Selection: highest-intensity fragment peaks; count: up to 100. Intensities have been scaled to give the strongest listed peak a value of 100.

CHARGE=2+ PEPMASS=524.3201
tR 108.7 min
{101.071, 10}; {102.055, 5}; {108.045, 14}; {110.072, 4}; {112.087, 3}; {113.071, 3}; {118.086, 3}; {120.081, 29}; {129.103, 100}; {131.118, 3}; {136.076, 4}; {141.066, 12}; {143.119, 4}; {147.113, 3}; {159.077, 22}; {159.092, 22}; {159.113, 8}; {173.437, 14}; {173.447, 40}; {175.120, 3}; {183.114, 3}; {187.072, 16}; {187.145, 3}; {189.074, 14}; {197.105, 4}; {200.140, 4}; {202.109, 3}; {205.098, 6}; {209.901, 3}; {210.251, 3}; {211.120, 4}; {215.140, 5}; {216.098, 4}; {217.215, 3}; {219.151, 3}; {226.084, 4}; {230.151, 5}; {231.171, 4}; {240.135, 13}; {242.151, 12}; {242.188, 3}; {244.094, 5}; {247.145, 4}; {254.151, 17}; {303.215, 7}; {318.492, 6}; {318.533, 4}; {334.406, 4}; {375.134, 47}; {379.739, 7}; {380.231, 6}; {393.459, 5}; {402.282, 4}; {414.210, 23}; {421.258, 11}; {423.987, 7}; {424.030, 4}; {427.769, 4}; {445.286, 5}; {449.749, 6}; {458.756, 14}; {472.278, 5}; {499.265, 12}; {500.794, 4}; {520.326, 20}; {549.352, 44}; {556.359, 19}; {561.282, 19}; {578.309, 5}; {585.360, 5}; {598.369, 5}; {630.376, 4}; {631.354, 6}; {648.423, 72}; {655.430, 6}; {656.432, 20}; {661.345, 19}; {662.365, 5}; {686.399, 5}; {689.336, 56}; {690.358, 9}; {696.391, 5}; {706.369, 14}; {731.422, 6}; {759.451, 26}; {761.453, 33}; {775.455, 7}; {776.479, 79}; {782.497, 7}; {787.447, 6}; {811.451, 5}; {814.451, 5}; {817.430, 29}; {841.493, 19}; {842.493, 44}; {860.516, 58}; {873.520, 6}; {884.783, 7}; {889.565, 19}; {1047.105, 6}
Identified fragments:
y1 +K 147.113
y2 +R 303.215
y3 +V 402.282
y4 +F 549.352
y5 +V 648.423
y6 +Q 776.479
y7 +L 889.565
y7^2 445.286
b2 +GT 159.077
y1-H2O 129.103
y6-NH3 759.451
y6-NH3^2 380.231
b2-H2O 141.066
b3-H2O 254.151
immonium Q 101.071
immonium R-NH3 112.087
immonium F 120.081
Best hit: GTLQVFVRK
Conf.: 0.99
Close rivals: -
Mods: none; Mass error: +1.9 ppm; Share of listed intensity explained: 34%; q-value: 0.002; From protein: Nephronectin (NPNT, Q6UXI9)

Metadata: Source species: Homo sapiens. Sample preparation did not include digestion with a protease. MS used: Orbitrap Fusion.